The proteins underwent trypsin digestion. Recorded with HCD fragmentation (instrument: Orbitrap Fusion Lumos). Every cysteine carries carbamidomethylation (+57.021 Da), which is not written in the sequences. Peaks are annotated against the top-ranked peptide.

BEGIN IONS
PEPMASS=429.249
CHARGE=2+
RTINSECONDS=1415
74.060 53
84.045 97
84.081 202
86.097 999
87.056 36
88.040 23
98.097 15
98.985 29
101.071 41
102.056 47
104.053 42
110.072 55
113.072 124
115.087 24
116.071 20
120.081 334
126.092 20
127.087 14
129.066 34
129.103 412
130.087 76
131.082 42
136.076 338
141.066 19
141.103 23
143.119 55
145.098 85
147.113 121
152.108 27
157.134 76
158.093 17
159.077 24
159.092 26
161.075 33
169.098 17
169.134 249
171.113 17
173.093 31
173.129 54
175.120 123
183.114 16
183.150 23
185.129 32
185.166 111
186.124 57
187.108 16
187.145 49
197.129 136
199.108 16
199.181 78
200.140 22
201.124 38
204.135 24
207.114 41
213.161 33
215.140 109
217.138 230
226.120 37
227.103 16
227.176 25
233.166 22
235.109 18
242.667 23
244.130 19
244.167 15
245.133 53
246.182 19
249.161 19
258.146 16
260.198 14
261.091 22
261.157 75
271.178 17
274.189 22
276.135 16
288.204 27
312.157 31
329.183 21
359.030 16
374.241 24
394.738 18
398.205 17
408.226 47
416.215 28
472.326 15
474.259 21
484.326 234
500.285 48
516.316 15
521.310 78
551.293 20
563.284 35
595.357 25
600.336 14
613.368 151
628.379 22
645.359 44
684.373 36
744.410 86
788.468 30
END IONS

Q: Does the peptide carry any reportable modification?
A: No, nothing to report.

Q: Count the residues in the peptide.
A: The peptide is 7 residues long.

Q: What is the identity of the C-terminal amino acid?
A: Arginine, written R.

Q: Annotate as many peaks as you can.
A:
  84.045 Imm-E-H2O
  86.097 Imm-L/I
  102.056 Imm-E
  104.053 Imm-M
  158.093 y1-NH3
  175.120 y1
  217.138 a2
  242.667 y4^2
  245.133 b2
  271.178 y2-NH3
  288.204 y2
  484.326 y4
  595.357 y5-H2O
  613.368 y5
  744.410 y6

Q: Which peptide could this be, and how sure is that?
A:
1) IMEPVIR (90%)

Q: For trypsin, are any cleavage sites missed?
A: Zero.